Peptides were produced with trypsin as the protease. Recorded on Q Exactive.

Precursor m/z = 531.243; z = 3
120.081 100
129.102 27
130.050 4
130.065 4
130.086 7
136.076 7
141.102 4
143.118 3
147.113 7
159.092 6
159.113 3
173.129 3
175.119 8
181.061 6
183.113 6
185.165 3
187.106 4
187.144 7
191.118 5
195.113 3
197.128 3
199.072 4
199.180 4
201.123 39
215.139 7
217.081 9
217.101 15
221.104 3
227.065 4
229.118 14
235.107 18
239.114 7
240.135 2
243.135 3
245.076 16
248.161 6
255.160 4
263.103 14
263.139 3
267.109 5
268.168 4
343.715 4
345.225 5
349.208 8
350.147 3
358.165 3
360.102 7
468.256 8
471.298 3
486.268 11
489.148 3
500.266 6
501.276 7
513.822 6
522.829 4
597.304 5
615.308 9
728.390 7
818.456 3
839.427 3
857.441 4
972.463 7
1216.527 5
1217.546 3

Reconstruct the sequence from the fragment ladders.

The precursor m/z of 531.243 at charge 3+ translates to a neutral mass of 1590.707 Da.

From a start of water plus a proton (19.018), the y ions read from the C-terminal end:
y1 147.113: +128.095 = K
y2 248.161: +101.048 = T
y3 349.208: +101.047 = T
y4 486.268: +137.060 = H
y5 615.308: +129.040 = E
y6 728.390: +113.082 = L/I
y7 857.441: +129.051 = E
y8 972.463: +115.022 = D
y10 1216.527: +244.064 = tentatively D + E, order unknown
Delta mass, final y ion to intact peptide (MH+): 375.19 = a gap (residues unknown)

So far the sequence reads [375.19 Da][244.064 Da]DELEHTTK, with masses in place of the unread parts. Each L may be isoleucine.

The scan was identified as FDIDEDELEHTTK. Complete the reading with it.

375.19 Da is FDI, whose residues add up to 375.179.
244.064 Da is DE, whose residues add up to 244.070.
Total: 1590.705 Da calculated, 1590.707 Da from the precursor.

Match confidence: confident
Explained peaks:
| m/z | ion |
|---|---|
| 147.113 | y1 |
| 248.161 | y2 |
| 349.208 | y3 |
| 486.268 | y4 |
| 615.308 | y5 |
| 728.390 | y6 |
| 857.441 | y7 |
| 972.463 | y8 |
| 1216.527 | y10 |
| 263.103 | b2 |
| 129.102 | y1-H2O |
| 130.086 | y1-NH3 |
| 468.256 | y4-H2O |
| 597.304 | y5-H2O |
| 839.427 | y7-H2O |
| 235.107 | a2 |
| 201.123 | internal DI-CO |
| 215.139 | internal EL-CO |
| 217.081 | internal DE-CO |
| 221.104 | internal HT-H2O |
| 227.065 | internal DE-H2O |
| 229.118 | internal DI |
| 239.114 | internal HT |
| 243.135 | internal EL |
| 245.076 | internal DE |
| 267.109 | internal EH |
| 360.102 | internal DED |
| 489.148 | internal DEDE |
| 120.081 | imm F |